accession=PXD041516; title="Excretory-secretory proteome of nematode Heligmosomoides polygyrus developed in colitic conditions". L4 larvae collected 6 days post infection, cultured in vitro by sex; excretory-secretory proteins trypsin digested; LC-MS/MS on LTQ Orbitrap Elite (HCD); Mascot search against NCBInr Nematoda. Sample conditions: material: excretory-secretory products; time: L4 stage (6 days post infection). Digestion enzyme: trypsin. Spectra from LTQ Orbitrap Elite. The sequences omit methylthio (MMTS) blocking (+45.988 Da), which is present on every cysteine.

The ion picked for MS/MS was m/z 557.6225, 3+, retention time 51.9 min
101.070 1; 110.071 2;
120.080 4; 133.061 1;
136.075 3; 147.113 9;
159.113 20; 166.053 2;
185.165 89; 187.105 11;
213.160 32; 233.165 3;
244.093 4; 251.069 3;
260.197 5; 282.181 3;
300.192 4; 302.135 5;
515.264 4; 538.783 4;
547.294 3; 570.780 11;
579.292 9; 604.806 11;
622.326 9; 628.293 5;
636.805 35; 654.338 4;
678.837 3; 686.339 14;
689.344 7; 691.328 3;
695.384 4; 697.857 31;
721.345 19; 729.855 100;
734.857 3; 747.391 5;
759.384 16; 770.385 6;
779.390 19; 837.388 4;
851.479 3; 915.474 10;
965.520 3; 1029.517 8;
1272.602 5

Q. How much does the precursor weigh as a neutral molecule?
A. 1669.846 Da; that is (m/z − 1.00728) times 3.

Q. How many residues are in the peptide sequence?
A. It contains 15 residues.

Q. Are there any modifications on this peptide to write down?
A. Yes, it has oxidation on M12.

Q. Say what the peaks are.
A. 147.113 y1; 260.197 y2; 622.326 y5; 759.384 y6; 915.474 y8; 1029.517 y9; 515.264 y9++; 579.292 y10++; 1272.602 y11; 636.805 y11++; 686.339 y12++; 729.855 y13++; 779.390 y14++; 213.160 b2; 300.192 b3; 695.384 y6-CH4SO; 851.479 y8-CH4SO; 965.520 y9-CH4SO; 547.294 y10-CH4SO++; 570.780 y10-NH3++; 604.806 y11-CH4SO++; 628.293 y11-NH3++; 654.338 y12-CH4SO++; 697.857 y13-CH4SO++; 721.345 y13-NH3++; 747.391 y14-CH4SO++; 770.385 y14-H2O++; 282.181 b3-H2O; 185.165 a2; 244.093 internal-DQ; 302.135 internal-SVD; 101.070 imm Q; 110.071 imm H

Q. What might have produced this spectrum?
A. IVSVDQNGVHSM[+15.9949]QLK (prob. 99%)

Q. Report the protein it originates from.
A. LLGL domain-containing protein (HPBE_LOCUS19016, A0A183GAH0), residues 309 to 323 (shared; other genes: 1).

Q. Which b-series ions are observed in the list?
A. b2 and b3.

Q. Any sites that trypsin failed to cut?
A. Missed cleavages: none.

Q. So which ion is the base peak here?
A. m/z 729.855 corresponds to y13++, i.e. the last 13 residues (SVDQNGVHSMQLK), charge 2+.